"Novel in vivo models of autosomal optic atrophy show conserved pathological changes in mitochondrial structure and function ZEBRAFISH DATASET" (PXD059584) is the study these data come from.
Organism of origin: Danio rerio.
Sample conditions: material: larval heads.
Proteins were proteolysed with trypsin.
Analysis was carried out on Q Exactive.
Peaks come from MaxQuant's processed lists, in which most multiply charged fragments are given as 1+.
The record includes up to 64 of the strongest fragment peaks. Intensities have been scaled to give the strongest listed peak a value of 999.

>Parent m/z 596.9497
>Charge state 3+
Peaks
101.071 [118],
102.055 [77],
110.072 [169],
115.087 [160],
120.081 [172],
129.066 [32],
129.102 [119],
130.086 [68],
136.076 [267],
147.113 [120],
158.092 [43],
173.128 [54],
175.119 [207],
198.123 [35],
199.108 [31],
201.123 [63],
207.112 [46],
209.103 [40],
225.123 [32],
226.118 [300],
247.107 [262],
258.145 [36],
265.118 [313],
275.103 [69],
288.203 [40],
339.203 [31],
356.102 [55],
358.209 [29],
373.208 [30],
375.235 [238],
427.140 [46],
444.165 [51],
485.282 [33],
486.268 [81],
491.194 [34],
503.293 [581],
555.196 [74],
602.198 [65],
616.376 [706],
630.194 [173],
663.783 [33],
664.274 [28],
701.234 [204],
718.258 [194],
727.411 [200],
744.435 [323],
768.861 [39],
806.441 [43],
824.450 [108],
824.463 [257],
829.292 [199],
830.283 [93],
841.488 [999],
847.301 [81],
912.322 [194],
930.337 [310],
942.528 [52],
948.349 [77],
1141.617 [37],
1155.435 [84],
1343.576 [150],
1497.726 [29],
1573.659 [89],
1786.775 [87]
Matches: {"EYGC(+57.02)HAQ(+0.98)TPQIQSIR": "tentative"}
Precursor neutral mass: 1787.827 Da
Matched peaks:
101.07: Imm-Q
102.06: a1
110.07: Imm-H
136.08: Imm-Y
158.09: y1-NH3
173.13: int. SI-CO
175.12: y1
198.12: int. PQ-CO
199.11: int. TP
201.12: int. SI
209.10: int. HA
226.12: int. PQ
265.12: a2
275.10: b2-H2O
288.20: y2
339.20: int. PQI
358.21: y3-NH3
375.24: y3
485.28: y4-H2O
486.27: y4-NH3
503.29: y4
616.38: y5
718.26: b6
727.41: y6-NH3
744.44: y6
824.46: y7-NH3
829.29: b7-H2O
830.28: b7-NH3
841.49: y7
847.30: b7
930.34: b8-H2O
942.53: y8
948.35: b8